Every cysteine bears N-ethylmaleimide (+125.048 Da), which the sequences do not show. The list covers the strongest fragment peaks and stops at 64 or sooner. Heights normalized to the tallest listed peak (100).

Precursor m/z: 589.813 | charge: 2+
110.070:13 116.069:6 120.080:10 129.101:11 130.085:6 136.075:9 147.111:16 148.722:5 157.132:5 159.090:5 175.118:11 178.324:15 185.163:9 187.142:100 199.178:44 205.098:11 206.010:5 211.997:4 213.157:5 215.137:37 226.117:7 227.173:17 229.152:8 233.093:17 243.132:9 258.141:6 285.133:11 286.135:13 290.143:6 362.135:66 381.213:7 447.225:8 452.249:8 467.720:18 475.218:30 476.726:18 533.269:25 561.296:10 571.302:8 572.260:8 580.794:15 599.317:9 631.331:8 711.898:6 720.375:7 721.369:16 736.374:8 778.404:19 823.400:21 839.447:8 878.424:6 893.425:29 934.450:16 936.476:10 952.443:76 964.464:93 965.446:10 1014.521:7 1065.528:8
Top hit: LIESHFASFK
Confidence in the match: 99%
Mods: none
Chemical formula: C56H83N13O15
Calculated mass: 1177.6132 Da
Explained intensity: 35%
Bonds covered: 8 of 9
Cleavage: one end was not made by the enzyme
Residues the ladder does not order: S8-F9
Fragment annotation: 110.070 [Imm-H]; 120.080 [Imm-F]; 129.101 [y1-H2O]; 130.085 [y1-NH3]; 147.111 [y1]; 199.178 [a2]; 227.173 [b2]; 381.213 [y3]; 452.249 [y4]; 467.720 [y8-H2O²⁺]; 476.726 [y8²⁺]; 533.269 [y9²⁺]; 580.794 [prec-H2O²⁺]; 599.317 [y5]; 736.374 [y6]; 823.400 [y7]; 934.450 [y8-H2O]; 952.443 [y8]; 1065.528 [y9]

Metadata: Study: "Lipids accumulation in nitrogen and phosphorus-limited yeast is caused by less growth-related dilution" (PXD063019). The study's record names Yarrowia lipolytica and Rhodotorula toruloides. Sample conditions: strain: IFO0880; material: cells; method: label-free data-dependent acquisition, Orbitrap Fusion Lumos. The peptides result from digestion with trypsin. Peptide fragmentation: HCD.